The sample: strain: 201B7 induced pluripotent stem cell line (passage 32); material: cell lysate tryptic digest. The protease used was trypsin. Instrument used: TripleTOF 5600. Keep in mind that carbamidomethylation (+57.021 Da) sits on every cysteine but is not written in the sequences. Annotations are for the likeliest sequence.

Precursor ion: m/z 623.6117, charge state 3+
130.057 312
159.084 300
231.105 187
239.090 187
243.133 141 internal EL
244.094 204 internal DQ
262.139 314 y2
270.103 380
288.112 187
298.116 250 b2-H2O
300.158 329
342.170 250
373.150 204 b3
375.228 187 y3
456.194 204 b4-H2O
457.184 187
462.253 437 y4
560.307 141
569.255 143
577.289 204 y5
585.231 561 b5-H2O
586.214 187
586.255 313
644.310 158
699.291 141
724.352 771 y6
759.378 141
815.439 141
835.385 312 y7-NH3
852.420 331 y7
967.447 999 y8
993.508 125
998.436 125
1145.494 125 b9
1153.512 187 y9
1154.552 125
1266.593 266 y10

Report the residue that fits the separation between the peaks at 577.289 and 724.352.
Taking the difference yields 147.063, in agreement with phenylalanine (F), residue mass 147.068.

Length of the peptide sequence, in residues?
The peptide is 15 residues long.

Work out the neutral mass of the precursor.
With 1.00728 as the proton mass, (m/z − 1.00728) × 3 = 1867.813 Da.

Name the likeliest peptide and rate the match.
[+42.0106]-SWGTELWDQFDSLDK (prob. 0.99)